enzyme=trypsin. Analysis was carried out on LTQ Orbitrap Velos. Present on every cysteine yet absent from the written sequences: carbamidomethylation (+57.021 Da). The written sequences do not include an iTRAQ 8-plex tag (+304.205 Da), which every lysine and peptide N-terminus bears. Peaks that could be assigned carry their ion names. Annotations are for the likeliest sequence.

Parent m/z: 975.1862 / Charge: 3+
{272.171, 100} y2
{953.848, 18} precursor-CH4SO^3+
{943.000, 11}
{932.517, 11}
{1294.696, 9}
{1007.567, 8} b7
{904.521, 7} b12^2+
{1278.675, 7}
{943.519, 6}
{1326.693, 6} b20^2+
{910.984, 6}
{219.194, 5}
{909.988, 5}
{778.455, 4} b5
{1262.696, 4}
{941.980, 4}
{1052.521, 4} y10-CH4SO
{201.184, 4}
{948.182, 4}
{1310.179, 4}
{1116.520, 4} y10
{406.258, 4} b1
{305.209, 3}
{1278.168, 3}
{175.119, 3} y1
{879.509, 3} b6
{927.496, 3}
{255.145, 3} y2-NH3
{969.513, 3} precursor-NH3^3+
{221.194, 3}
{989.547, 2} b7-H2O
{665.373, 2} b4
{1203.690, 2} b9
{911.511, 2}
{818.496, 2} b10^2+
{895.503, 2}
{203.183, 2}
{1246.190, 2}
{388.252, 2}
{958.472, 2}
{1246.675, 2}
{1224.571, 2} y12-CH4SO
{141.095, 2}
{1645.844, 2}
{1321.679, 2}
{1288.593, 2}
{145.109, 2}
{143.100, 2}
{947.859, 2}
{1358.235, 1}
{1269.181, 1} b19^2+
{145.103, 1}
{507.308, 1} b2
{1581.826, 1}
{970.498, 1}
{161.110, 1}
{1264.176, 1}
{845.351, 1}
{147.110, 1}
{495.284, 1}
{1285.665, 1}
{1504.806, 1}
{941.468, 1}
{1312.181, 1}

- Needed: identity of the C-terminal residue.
  It is arginine (R).

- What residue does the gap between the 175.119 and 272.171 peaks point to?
  A gap of 97.052 fits proline (P), residue mass 97.053.

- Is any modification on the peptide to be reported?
  Reportable modification: yes; oxidation on M16 and oxidation on M18.

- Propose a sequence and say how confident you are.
  TTGTITQPVKGDGPPM(ox)AM(ox)IDPR
Estimated confidence: 99%

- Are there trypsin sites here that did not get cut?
  1, on the C-terminal side of K10.

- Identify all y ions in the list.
  y1, y2 and y10.

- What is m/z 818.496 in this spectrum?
  What appears at m/z 818.496 is b10^2+, namely the first 10 residues (TTGTITQPVK), charge 2+.

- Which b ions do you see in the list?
  b1, b2, b4, b5, b6, b7, b9, b10, b12, b19 and b20.